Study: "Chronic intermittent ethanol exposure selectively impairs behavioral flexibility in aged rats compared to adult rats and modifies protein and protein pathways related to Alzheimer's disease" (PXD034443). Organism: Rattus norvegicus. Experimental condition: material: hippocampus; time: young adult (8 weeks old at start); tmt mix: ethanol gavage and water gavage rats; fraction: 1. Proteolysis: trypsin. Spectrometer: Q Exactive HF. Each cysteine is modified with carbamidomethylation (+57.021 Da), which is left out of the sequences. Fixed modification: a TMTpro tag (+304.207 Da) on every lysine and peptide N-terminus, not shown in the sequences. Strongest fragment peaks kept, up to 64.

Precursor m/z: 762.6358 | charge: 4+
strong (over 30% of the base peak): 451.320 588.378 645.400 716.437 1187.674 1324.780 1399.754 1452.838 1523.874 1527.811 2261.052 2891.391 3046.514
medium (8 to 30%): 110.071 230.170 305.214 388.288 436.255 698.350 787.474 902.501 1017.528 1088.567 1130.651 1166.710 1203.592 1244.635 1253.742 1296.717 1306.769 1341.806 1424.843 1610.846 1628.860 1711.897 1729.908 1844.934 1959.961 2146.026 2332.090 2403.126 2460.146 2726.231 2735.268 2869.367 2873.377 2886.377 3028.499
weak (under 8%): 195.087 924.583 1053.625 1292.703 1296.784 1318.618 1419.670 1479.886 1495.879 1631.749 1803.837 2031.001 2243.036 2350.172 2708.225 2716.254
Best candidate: MFDKGPDQTTDDADDAAGHK (confidence 99%)
Bonds covered: 17 of 19; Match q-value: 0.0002; Protein: Regulatory associated protein of MTOR, complex 1 (Rptor, D3ZDU2); Measured neutral mass: 3046.514 Da
Fragment assignments: immonium H at 110.071 | int GH at 195.087 | tag ion at 305.214 | b(1) at 436.255 | y(1) at 451.320 | y(2) at 588.378 | y(3) at 645.400 | b(3) at 698.350 | y(4) at 716.437 | y(5) at 787.474 | y(6) at 902.501 | y(7) at 1017.528 | y(8) at 1088.567 | b(4) at 1130.651 | b(5) at 1187.674 | y(9) at 1203.592 | y(10) at 1318.618 | b(7) at 1399.754 | y(11) at 1419.670 | b(8) at 1527.811 | b(9)-H2O at 1610.846 | b(9) at 1628.860 | y(13)-NH3 at 1631.749 | b(10)-H2O at 1711.897 | b(10) at 1729.908 | b(11) at 1844.934 | b(12) at 1959.961 | b(13) at 2031.001 | b(14) at 2146.026 | b(15)-H2O at 2243.036 | b(15) at 2261.052 | b(16) at 2332.090 | y(17) at 2350.172 | b(17) at 2403.126 | b(18) at 2460.146